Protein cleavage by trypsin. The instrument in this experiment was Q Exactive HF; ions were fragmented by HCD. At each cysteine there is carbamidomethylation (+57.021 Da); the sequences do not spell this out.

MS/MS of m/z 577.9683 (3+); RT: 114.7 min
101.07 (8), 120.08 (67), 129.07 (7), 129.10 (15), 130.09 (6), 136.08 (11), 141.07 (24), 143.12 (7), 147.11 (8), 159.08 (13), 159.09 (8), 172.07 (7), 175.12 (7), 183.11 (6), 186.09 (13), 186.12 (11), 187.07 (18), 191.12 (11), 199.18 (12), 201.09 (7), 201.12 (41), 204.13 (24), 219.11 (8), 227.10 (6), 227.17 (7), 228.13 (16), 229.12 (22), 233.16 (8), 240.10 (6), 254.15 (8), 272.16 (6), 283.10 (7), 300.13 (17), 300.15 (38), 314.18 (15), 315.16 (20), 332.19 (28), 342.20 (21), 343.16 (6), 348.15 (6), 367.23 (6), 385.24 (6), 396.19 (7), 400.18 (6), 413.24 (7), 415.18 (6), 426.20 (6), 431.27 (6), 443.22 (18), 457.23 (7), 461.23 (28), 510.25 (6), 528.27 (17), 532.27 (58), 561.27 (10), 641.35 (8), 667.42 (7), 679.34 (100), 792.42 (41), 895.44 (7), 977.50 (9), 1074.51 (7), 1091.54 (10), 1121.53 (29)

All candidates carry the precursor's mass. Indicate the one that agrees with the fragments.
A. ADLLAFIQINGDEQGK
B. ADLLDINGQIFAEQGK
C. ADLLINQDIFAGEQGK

Option B. Per candidate, the matched b and y ions number 7 for A, 14 for B and 7 for C.

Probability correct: 99%
Assignments: 101.07 -> immonium Q | 120.08 -> immonium F | 129.10 -> y1-H2O | 130.09 -> y1-NH3 | 147.11 -> y1 | 159.08 -> a2 | 172.07 -> int. NG | 186.09 -> int. GQ | 186.12 -> y2-H2O | 187.07 -> b2 | 191.12 -> int. FA-CO | 199.18 -> int. LL-CO | 201.09 -> int. AE | 201.12 -> int. DL-CO | 204.13 -> y2 | 219.11 -> int. FA | 227.17 -> int. LL | 228.13 -> int. IN | 229.12 -> int. DL | 272.16 -> a3 | 300.13 -> int. NGQ | 300.15 -> b3 | 314.18 -> y3-H2O | 315.16 -> y3-NH3 | 332.19 -> y3 | 342.20 -> int. DLL | 343.16 -> int. DIN | 348.15 -> int. FAE | 385.24 -> a4 | 400.18 -> int. DING | 413.24 -> b4 | 443.22 -> y4-H2O | 457.23 -> int. DLLD | 461.23 -> y4 | 510.25 -> b5-H2O | 528.27 -> b5 | 532.27 -> y5 | 641.35 -> b6 | 679.34 -> y6 | 792.42 -> y7 | 977.50 -> y9 | 1074.51 -> y10-NH3 | 1091.54 -> y10